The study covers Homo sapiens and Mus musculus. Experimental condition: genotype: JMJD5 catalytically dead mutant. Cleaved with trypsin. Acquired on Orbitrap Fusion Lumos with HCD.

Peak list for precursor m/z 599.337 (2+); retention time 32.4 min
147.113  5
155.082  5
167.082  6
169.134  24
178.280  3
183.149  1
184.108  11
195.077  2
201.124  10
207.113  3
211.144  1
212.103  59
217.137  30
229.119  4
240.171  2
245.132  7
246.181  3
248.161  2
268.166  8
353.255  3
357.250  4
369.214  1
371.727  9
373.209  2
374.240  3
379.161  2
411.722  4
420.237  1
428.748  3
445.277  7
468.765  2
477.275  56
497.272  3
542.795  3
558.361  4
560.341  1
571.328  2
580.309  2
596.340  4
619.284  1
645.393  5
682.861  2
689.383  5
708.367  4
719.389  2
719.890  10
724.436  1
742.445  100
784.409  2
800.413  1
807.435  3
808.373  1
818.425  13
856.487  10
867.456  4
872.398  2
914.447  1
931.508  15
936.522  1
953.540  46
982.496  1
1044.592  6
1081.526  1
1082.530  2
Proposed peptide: LMPNPSLAQVK
Probability correct: 0.99
Chemical formula: C53H92N14O15S
Backbone bonds with an ion: 10 of 10
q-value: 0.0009
Source protein: HAUS augmin-like complex subunit 1 (HAUS1, Q96CS2)
Specificity: one end was not made by the enzyme
Order not shown by the fragments: none
Ion assignments:
147.113  5 y1
155.082  5 none
167.082  6 none
169.134  24 none
178.280  3 none
183.149  1 none
184.108  11 internal-PN-CO
195.077  2 none
201.124  10 internal-SL
207.113  3 none
211.144  1 none
212.103  59 internal-PN
217.137  30 a2
229.119  4 none
240.171  2 none
245.132  7 b2
246.181  3 y2
248.161  2 none
268.166  8 none
353.255  3 none
357.250  4 none
369.214  1 internal-PSLA
371.727  9 y7++
373.209  2 none
374.240  3 y3
379.161  2 none
411.722  4 none
420.237  1 y8-NH3++
428.748  3 y8++
445.277  7 y4
468.765  2 y9-NH3++
477.275  56 y9++
497.272  3 internal-PSLAQ
542.795  3 y10++
558.361  4 y5
560.341  1 none
571.328  2 none
580.309  2 internal-PNPSLA
596.340  4 internal-PSLAQV
619.284  1 none
645.393  5 y6
682.861  2 none
689.383  5 none
708.367  4 none
719.389  2 none
719.890  10 none
724.436  1 y7-H2O
742.445  100 y7
784.409  2 none
800.413  1 none
807.435  3 none
808.373  1 none
818.425  13 none
856.487  10 y8
867.456  4 none
872.398  2 none
914.447  1 none
931.508  15 none
936.522  1 y9-NH3
953.540  46 y9
982.496  1 none
1044.592  6 none
1081.526  1 none
1082.530  2 none